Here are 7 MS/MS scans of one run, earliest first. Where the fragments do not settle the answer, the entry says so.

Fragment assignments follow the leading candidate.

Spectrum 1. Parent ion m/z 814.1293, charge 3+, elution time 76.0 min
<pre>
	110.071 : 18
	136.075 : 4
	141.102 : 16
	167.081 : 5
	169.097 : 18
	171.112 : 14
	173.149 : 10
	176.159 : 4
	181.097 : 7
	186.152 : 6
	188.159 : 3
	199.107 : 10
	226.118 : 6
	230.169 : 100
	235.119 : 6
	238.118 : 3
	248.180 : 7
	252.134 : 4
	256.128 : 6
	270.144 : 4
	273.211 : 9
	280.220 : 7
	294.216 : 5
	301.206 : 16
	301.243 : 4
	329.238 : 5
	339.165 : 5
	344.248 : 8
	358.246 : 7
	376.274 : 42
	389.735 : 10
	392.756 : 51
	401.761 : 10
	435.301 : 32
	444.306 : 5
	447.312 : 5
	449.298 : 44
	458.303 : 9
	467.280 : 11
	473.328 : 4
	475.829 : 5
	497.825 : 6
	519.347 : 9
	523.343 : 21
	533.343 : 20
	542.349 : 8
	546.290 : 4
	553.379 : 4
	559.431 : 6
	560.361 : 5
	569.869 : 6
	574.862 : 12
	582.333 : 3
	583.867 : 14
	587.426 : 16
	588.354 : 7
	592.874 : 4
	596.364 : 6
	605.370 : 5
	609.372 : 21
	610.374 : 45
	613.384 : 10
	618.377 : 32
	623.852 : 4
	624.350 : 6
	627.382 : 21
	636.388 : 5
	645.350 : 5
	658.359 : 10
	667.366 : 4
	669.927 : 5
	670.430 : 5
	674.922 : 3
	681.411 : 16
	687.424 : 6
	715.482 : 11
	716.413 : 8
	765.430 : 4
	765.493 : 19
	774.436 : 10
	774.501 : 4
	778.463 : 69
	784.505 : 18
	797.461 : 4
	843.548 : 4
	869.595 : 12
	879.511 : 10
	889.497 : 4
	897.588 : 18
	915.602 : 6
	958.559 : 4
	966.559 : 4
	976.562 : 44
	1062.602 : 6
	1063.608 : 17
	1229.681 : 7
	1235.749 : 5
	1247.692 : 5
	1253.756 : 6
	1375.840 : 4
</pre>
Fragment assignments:
141.102 internal PA-CO
169.097 internal PA
171.112 internal PT-CO
181.097 internal PT-H2O
199.107 internal PT
230.169 cleaved tag
238.118 internal PAS-H2O
252.134 internal PAT-H2O
256.128 internal PAS
270.144 internal PAT
294.216 b1++
358.246 b2++
376.274 y1
389.735 y5++
392.756 b3-H3PO4++
449.298 b4-H3PO4++
497.825 b5-H3PO4++
523.343 y2
533.343 b6-H3PO4++
559.431 a1
582.333 b6++
583.867 b7-H3PO4++
587.426 b1
610.374 y3
623.852 b7-H2O++
624.350 b7-H2O++ iso1
627.382 b8-H3PO4++
667.366 b8-H2O++
681.411 y4
715.482 b2
778.463 y5
784.505 b3-H3PO4
879.511 y6
897.588 b4-H3PO4
958.559 y7-H2O
976.562 y7
1253.756 b8-H3PO4
Shortlist:
1. (tmt)-K(tmt)QS(ph)LPATSIPTPASFK(tmt) [0.98]

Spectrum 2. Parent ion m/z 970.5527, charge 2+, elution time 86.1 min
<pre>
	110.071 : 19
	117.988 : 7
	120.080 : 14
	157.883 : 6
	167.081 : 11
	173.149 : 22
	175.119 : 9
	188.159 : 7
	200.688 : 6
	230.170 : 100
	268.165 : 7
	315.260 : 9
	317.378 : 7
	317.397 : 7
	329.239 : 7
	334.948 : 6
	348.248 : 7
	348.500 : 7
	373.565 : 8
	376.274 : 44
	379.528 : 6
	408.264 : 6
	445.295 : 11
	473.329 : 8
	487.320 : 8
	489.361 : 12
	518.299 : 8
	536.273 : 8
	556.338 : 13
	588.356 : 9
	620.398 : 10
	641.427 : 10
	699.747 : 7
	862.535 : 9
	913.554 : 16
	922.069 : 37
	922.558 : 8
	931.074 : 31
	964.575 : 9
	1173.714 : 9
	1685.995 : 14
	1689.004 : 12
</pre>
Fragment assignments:
230.170 cleaved tag
376.274 y1
487.320 b2
489.361 y2
556.338 b3-H3PO4
620.398 y3
862.535 y5
1173.714 y8
Shortlist:
1. (tmt)-TRS(ph)LPITIEMLK(tmt) [0.95]

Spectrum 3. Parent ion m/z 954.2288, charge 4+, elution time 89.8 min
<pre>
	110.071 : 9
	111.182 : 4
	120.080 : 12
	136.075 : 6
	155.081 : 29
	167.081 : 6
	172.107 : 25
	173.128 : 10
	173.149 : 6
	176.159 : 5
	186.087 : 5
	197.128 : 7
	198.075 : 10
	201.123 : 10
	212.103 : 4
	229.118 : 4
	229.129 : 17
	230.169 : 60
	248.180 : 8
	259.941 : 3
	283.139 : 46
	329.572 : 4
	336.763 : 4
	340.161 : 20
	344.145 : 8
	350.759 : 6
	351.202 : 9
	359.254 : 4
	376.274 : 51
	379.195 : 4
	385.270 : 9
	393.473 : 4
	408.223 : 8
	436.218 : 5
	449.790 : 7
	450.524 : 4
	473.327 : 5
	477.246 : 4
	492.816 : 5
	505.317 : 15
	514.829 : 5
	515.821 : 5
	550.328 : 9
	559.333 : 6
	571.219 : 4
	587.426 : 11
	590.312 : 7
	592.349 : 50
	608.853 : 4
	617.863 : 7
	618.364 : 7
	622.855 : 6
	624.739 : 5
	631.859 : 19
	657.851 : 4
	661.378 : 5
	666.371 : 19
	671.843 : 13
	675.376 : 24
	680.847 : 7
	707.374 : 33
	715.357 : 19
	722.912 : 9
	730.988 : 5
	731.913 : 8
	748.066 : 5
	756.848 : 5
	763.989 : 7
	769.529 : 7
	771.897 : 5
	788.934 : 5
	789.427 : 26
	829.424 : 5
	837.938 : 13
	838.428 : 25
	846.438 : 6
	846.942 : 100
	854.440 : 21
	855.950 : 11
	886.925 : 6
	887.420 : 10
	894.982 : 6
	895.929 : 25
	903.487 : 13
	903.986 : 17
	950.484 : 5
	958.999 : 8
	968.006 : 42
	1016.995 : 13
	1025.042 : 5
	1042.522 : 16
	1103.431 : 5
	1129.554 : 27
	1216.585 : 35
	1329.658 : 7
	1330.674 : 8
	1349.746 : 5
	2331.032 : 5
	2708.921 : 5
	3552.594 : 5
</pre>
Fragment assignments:
120.080 Imm-F
136.075 Imm-Y
155.081 internal GP
173.128 internal SL-CO
186.087 internal GQ
201.123 internal SL
212.103 internal GPG
229.118 internal LD
230.169 cleaved tag
283.139 internal PGQ
340.161 internal GPGQ
344.145 internal LDD
350.759 b2++
376.274 y1
385.270 b3-H3PO4++
449.790 b4-H3PO4++
505.317 y2
550.328 b6-H3PO4++
587.426 b1
590.312 b6-H2O++
592.349 y3
631.859 b7-H3PO4++
671.843 b7-H2O++
675.376 b8-H3PO4++
680.847 b7++
707.374 y4
715.357 b8-H2O++
731.913 b9-H3PO4++
769.529 b3-H3PO4
771.897 b9-H2O++
789.427 b10-H3PO4++
846.942 b11-H3PO4++
854.440 y5
886.925 b11-H2O++
887.420 b11-NH3++
895.929 b11++
903.487 b12-H3PO4++
903.986 b12-H3PO4++ iso1
968.006 b13-H3PO4++
1016.995 b13++
1042.522 y7
1129.554 y8
1216.585 y9
1329.658 y10
1349.746 b8-H3PO4
Shortlist:
1. (tmt)-K(tmt)IS(ph)ENSYSLDDLEIGPGQLSSSTFDSEK(tmt) [0.98]

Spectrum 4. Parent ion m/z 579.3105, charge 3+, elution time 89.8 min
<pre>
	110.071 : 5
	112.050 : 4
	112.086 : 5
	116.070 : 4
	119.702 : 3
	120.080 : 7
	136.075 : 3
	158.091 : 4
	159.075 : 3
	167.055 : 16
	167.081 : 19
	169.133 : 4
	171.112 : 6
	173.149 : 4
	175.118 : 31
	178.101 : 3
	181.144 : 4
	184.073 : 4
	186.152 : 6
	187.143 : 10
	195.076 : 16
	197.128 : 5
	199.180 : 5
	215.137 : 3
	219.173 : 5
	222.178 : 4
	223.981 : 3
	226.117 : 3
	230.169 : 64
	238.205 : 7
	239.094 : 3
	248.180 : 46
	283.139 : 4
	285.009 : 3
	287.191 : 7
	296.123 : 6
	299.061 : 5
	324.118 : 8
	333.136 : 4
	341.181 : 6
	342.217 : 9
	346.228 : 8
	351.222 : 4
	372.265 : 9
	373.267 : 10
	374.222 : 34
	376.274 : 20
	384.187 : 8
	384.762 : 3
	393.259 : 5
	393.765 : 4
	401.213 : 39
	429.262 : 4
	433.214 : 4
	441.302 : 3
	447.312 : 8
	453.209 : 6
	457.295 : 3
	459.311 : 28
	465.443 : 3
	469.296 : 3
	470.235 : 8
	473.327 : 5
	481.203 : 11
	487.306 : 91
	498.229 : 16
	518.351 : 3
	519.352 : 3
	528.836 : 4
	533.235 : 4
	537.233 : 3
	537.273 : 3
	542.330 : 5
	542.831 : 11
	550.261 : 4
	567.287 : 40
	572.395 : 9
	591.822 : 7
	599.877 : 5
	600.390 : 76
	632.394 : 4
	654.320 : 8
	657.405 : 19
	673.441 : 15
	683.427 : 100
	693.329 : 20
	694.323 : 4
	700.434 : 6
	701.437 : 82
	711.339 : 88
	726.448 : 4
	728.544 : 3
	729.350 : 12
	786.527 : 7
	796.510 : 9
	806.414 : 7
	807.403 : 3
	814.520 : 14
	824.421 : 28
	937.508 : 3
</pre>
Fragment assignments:
112.086 Imm-R-NH3
158.091 y1-NH3
171.112 internal LG
175.118 y1
187.143 internal LT-CO
197.128 internal LT-H2O
215.137 internal LT
230.169 cleaved tag
287.191 b1
333.136 y5++
346.228 a2
374.222 b2
384.187 y3-NH3
401.213 y3
441.302 internal LLTI
459.311 a3
469.296 b3-H2O
470.235 y4-H3PO4
487.306 b3
567.287 y5-H3PO4
572.395 a4
600.390 b4
654.320 y6-H3PO4
673.441 a5
683.427 b5-H2O
701.437 b5
711.339 y7-H3PO4
786.527 a6
796.510 b6-H2O
814.520 b6
824.421 y8-H3PO4
937.508 y9-H3PO4
Shortlist:
1. (tmt)-GSLLTILGSPS(ph)PER [0.98]

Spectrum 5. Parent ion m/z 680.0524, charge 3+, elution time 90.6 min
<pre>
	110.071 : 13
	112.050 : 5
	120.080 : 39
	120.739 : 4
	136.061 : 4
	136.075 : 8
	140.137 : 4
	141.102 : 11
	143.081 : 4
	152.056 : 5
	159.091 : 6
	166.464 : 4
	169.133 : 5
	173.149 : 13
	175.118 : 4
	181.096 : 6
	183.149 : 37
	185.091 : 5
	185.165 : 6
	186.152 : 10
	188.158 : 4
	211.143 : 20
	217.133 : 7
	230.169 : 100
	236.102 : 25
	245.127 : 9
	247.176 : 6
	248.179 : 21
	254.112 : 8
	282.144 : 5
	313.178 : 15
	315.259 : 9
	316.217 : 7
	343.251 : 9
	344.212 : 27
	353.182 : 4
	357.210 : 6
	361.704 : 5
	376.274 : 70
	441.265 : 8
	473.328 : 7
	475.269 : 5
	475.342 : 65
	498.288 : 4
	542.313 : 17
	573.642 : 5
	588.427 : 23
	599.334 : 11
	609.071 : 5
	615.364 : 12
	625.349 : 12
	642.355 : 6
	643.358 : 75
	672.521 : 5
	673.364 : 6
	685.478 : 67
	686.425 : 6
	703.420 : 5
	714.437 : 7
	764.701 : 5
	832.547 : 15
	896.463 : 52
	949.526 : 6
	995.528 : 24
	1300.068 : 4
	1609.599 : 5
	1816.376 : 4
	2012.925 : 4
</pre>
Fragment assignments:
120.080 Imm-F
183.149 internal PL-CO
185.091 internal PS
211.143 internal PL
217.133 internal FP-CO
230.169 cleaved tag
245.127 internal FP
316.217 a1
344.212 b1
376.274 y1
441.265 b2
475.342 y2
542.313 b3
588.427 y3
625.349 b4-H3PO4
685.478 y4
832.547 y5
896.463 b7-H3PO4
995.528 b8-H3PO4
Shortlist:
1. (tmt)-NPTT(ph)PSSVIFPLVK(tmt) [0.60]
2. (tmt)-NPTTPSS(ph)VIFPLVK(tmt) [0.20]
3. (tmt)-NPTTPS(ph)SVIFPLVK(tmt) [0.20]
Positional isomers that this scan does not fully resolve.

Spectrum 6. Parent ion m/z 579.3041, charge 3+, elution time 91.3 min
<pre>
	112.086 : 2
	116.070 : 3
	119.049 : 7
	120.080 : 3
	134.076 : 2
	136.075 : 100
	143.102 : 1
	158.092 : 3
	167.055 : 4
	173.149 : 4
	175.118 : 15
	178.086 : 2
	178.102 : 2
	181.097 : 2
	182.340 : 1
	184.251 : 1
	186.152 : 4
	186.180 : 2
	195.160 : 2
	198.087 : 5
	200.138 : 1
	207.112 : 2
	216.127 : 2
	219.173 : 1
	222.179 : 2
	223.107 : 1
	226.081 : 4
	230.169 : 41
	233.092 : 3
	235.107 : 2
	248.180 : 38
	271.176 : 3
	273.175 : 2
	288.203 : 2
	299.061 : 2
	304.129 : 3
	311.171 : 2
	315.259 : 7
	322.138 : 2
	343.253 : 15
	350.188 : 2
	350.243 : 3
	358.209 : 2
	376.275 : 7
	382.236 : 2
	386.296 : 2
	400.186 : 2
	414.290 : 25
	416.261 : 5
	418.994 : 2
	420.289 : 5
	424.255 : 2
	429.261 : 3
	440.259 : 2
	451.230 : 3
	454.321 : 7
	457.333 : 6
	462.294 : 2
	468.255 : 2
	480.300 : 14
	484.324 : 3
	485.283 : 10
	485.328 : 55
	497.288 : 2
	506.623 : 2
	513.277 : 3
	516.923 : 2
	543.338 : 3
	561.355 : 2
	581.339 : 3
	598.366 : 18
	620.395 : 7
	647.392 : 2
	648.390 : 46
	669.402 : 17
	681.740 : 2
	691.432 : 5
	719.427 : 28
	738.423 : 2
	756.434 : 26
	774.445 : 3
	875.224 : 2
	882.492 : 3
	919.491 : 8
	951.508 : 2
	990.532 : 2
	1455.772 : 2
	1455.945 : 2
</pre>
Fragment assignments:
112.086 Imm-R-NH3
136.075 Imm-Y
158.092 y1-NH3
175.118 y1
207.112 internal AY-CO
230.169 cleaved tag
235.107 internal AY
271.176 y2-NH3
288.203 y2
304.129 internal AYS-H2O
315.259 a1
322.138 internal AYS
343.253 b1
386.296 a2
414.290 b2
416.261 y3
457.333 a3
485.283 y4-H3PO4
485.328 b3
598.366 y5-H3PO4
620.395 a4
648.390 b4
669.402 y6-H3PO4
691.432 a5
719.427 b5
756.434 y7-H3PO4
882.492 b6
919.491 y8-H3PO4
951.508 b7-H2O
990.532 y9-H3PO4
Shortlist:
1. (tmt)-IAAYAYSALS(ph)QIR [0.99]

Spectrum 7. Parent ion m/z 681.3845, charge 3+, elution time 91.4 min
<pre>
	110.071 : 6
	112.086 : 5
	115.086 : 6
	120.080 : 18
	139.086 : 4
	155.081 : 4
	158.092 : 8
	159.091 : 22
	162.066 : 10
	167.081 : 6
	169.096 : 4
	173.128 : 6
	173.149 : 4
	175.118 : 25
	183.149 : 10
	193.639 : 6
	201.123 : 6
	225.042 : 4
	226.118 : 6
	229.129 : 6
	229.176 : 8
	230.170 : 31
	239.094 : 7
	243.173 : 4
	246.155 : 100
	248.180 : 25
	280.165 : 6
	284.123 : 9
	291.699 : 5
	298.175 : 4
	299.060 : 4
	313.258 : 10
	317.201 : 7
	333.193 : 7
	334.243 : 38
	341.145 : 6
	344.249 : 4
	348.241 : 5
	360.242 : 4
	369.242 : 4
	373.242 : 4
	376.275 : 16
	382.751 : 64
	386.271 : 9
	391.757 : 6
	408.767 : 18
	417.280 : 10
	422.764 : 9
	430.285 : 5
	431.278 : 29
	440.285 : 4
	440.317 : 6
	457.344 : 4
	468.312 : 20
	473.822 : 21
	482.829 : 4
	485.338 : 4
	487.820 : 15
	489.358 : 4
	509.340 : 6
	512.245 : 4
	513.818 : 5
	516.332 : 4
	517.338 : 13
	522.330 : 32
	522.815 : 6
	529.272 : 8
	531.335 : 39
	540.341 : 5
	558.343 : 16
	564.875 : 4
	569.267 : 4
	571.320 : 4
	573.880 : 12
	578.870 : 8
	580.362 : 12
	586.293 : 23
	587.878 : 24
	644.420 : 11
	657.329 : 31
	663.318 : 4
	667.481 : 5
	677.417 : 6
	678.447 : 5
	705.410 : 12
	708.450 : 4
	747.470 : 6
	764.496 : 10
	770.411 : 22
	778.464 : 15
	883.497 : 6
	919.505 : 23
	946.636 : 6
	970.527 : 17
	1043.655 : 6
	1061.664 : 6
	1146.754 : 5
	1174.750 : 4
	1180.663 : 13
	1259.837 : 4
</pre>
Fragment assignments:
112.086 Imm-R-NH3
155.081 internal GP
158.092 y1-NH3
169.096 internal PA
173.128 internal LS-CO
175.118 y1
193.639 b1++
201.123 internal LS
226.118 internal AGP
229.129 y2-NH3
230.170 cleaved tag
243.173 b2++
246.155 y2
280.165 internal PLS-H2O
284.123 internal PAD
291.699 b3++
298.175 internal PLS
341.145 internal GPAD
348.241 b4++
382.751 b5-H3PO4++
386.271 b1
431.278 b6-H3PO4++
457.344 a2
468.312 b2-NH3
485.338 b2
487.820 b7-H3PO4++
512.245 y5-NH3
529.272 y5
531.335 b8-H3PO4++
569.267 y6-NH3
571.320 b8-H2O++
586.293 y6
587.878 b9-H3PO4++
644.420 b10-H3PO4++
657.329 y7
678.447 b4-NH3
708.450 b12-H3PO4++
764.496 b5-H3PO4
770.411 y8
883.497 y9
970.527 y10
1061.664 b8-H3PO4
1174.750 b9-H3PO4
1180.663 y12
Shortlist:
1. (tmt)-RVPLS(ph)PLSLLAGPADAR [0.99]
Further peaks fit a co-eluting peptide: (tmt)-SIQFVDWC(cam)PTGFK(tmt) (3+), giving y1 376.275, b2 430.285, b3 558.343, y3 580.362, b4 705.410, y5 778.464, b6 919.505

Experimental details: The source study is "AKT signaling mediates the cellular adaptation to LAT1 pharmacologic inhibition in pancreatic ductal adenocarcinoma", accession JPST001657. The origin of the sample is Homo sapiens. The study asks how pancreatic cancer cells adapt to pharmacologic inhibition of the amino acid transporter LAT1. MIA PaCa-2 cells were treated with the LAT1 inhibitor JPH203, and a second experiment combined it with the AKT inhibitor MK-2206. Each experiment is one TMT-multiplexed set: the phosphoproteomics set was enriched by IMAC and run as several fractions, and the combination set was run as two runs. Protein digestion was performed with trypsin. Instrument used: Q Exactive.